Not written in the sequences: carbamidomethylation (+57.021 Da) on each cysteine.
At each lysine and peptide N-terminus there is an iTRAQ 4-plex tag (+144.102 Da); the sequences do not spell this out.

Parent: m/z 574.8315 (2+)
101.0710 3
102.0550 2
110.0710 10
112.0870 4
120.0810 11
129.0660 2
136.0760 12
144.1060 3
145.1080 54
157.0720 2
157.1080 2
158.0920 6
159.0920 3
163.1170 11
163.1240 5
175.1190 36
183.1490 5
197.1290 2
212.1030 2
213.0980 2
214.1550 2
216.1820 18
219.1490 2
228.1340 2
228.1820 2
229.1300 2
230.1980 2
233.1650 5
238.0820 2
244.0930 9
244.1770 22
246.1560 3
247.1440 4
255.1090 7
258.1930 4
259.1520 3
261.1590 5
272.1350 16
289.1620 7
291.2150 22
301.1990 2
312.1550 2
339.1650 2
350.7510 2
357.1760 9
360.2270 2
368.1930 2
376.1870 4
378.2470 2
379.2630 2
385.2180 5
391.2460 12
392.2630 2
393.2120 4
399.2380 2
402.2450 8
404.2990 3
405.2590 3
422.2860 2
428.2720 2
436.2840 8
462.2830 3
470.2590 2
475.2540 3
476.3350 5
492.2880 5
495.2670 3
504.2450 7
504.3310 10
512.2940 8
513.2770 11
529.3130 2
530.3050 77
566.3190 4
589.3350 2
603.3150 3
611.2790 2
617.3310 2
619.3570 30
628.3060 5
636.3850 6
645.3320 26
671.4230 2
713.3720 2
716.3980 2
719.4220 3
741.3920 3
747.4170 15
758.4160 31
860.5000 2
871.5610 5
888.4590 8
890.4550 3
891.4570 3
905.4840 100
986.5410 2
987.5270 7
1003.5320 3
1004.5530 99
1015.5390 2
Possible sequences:
1. VFLDQINR	very high
Modified residues: only the fixed ones | Molecular formula: C49[13C]3H85N14[15N]O14 | Calculated monoisotopic mass: 1147.6471 Da | Error: +1.1 ppm | Bond coverage: 7 of 7 | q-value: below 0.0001 | From protein: Protein O-glucosyltransferase 1 (Poglut1, Q8BYB9) | Position in protein: 34-41 | Protein's organism: Mus musculus | Measured neutral mass: 1147.648 Da
Assigned peaks: immonium Q (101.0710), immonium R-NH3 (112.0870), immonium F (120.0810), cleaved tag (145.1080), y1-H2O (157.1080), y1-NH3 (158.0920), y1 (175.1190), a1 (216.1820), internal IN (228.1340), internal FL-CO (233.1650), internal DQ (244.0930), b1 (244.1770), internal FL (261.1590), y2-NH3 (272.1350), y2 (289.1620), internal LDQ (357.1760), internal FLD (376.1870), y3-NH3 (385.2180), b2 (391.2460), y3 (402.2450), internal LDQI (470.2590), a3 (476.3350), internal FLDQ (504.2450), b3 (504.3310), y4-H2O (512.2940), y4-NH3 (513.2770), y4 (530.3050), p-NH3^2+ (566.3190), b4 (619.3570), y5-NH3 (628.3060), y5 (645.3320), a5 (719.4220), y6-NH3 (741.3920), b5 (747.4170), y6 (758.4160), b6 (860.5000), y7-NH3 (888.4590), y7 (905.4840)

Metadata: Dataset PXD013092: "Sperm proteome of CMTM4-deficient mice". The sample was taken from Mus musculus. Sample conditions: material: sperm; itraq mix: Cmtm4 knockout and wild type. Digestion was done with trypsin. The experiment used Q Exactive as its mass spectrometer.